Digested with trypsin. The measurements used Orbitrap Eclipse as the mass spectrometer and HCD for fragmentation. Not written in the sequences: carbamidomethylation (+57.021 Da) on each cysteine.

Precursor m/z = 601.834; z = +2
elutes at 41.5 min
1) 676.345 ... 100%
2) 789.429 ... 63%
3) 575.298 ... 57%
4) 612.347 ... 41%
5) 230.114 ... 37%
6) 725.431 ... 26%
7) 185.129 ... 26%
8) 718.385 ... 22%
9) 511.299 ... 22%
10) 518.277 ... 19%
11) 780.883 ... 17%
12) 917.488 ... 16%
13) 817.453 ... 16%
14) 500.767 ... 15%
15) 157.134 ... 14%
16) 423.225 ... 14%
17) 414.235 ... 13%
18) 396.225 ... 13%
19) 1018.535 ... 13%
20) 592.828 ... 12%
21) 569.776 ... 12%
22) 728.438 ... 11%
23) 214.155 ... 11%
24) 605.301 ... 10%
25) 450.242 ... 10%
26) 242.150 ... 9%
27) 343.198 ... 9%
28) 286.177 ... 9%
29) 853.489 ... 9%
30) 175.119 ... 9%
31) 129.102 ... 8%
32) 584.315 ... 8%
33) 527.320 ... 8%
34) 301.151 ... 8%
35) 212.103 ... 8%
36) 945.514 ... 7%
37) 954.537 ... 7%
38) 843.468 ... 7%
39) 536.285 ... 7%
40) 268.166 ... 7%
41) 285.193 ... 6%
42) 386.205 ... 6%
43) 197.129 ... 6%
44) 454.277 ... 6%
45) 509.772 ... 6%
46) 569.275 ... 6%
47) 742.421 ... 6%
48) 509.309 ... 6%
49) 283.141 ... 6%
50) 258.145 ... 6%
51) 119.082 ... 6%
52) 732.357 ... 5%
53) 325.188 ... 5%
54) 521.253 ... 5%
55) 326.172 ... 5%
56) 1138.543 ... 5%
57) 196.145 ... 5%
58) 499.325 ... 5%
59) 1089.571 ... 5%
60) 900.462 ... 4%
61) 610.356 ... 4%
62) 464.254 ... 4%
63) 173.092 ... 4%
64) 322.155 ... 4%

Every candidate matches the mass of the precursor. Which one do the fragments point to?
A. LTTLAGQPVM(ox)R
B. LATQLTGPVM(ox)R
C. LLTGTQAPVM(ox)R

Choice B, LATQLTGPVM(ox)R. How many b and y ions match? 4 for A, 14 for B and 4 for C.

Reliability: secure, 99%
Peaks accounted for: a2+ at 157.134, int AT at 173.092, y1+ at 175.119, b2+ at 185.129, int PV at 197.129, int TQ-H2O at 212.103, int QL-CO at 214.155, int TQ at 230.114, int QL at 242.150, b3-H2O+ at 268.166, int ATQ-H2O at 283.141, b3+ at 286.177, int ATQ at 301.151, y2+ at 322.155, int TQL-H2O at 325.188, int TQL at 343.198, b4-H2O+ at 396.225, b4+ at 414.235, y8-H2O++ at 450.242, y4-CH4SO+ at 454.277, a5+ at 499.325, y9-H2O++ at 500.767, b5-H2O+ at 509.309, y9++ at 509.772, y5-CH4SO+ at 511.299, y4+ at 518.277, b5+ at 527.320, y10-H2O++ at 536.285, y5+ at 575.298, parent-H2O++ at 592.828, b6-H2O+ at 610.356, y6-CH4SO+ at 612.347, y6+ at 676.345, y7-CH4SO+ at 725.431, y7+ at 789.429, y8-CH4SO+ at 853.489, y8-NH3+ at 900.462, y8+ at 917.488, y9-CH4SO+ at 954.537, y9+ at 1018.535, y10+ at 1089.571